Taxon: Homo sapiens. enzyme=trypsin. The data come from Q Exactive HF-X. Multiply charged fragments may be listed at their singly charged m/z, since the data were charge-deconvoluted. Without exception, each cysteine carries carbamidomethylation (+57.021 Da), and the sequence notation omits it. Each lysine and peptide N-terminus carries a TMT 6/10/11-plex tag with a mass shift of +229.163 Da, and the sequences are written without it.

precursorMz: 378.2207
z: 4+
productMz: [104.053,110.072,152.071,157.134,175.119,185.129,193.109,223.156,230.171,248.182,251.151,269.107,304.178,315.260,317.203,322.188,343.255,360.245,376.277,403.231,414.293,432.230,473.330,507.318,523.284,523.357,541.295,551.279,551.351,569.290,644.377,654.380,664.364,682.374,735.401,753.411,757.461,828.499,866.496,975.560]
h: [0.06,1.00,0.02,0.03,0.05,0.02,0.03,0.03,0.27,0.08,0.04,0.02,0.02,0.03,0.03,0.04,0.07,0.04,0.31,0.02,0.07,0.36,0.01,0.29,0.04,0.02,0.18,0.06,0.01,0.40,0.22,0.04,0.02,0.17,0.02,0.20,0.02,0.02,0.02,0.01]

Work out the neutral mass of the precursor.
Multiplying (m/z − 1.00728) by 4 gives a neutral mass of 1508.854 Da.

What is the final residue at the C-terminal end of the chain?
K, lysine.

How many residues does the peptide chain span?
It has 9 residues.

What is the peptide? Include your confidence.
SDHLALHMK (confident, 99%)

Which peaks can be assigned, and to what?
ion	m/z
y1	376.28
y2	507.32
y3	644.38
y4	757.46
y5	828.50
b1	317.20
b2	432.23
b3	569.29
b4	682.37
b5	753.41
b6	866.50
b3-18	551.28
b4-18	664.36
b5-18	735.40
a3	541.30
a4	654.38
LA-28 internal	157.13
LA internal	185.13
HL-28 internal	223.16
HL internal	251.15
HM internal	269.11
HLA internal	322.19
Imm-M	104.05
Imm-H	110.07
intact tag	230.17

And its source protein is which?
Krueppel-like factor 1 (KLF1, Q13351), residues 351 to 359; number of other genes with the same peptide: 5.

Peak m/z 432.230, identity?
At m/z 432.230: b2, corresponding to the first 2 residues (SD), charge 1+.

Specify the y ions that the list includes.
y1, y2, y3, y4 and y5.